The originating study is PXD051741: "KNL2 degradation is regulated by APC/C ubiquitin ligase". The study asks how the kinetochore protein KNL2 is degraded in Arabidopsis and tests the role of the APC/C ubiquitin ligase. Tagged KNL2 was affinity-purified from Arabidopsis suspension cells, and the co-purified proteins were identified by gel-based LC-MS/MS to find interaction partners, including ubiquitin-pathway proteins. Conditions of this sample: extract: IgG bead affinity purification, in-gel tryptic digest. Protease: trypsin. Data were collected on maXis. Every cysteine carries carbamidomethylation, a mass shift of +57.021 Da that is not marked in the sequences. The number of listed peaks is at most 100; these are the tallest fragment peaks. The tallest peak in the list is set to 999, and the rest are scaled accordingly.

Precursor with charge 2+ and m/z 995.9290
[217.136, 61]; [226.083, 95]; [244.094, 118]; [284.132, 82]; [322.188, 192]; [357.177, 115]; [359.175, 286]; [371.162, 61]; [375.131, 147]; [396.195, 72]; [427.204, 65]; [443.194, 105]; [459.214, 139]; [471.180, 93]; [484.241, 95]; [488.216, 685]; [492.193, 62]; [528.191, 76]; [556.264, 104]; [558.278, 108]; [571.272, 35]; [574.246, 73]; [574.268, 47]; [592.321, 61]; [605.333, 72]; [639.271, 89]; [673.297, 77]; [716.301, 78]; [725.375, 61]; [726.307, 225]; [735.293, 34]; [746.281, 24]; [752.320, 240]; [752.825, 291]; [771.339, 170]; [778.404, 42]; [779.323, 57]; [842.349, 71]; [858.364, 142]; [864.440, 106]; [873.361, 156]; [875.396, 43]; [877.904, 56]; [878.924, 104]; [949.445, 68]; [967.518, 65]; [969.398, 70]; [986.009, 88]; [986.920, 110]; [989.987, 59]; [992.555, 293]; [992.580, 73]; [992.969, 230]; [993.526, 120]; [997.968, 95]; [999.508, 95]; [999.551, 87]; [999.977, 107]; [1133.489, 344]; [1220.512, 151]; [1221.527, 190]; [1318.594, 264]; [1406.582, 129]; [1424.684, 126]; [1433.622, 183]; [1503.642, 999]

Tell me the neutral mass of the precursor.
The value is 1989.843 Da, the product of (m/z − 1.00728) and 2.

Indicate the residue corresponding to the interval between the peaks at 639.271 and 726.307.
With a residue mass of 87.032, serine (S) matches the gap of 87.036.

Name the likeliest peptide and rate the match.
IMNEPADSPYFSSDDFR
Match confidence: 0.99

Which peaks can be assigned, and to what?
- a2, 217.14
- int(NE-H2O), 226.08
- int(NE), 244.09
- y2, 322.19
- b3, 359.18
- int(MNE), 375.13
- b4, 488.22
- y5, 639.27
- y6, 726.31
- y13 2+, 752.32
- y13 2+ isotope, 752.83
- b7, 771.34
- b8, 858.36
- y7, 873.36
- precursor-H2O 2+, 986.92
- y9, 1133.49
- y10, 1220.51
- y12, 1406.58
- y13, 1503.64

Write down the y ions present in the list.
y2, y5, y6, y7, y9, y10, y12 and y13.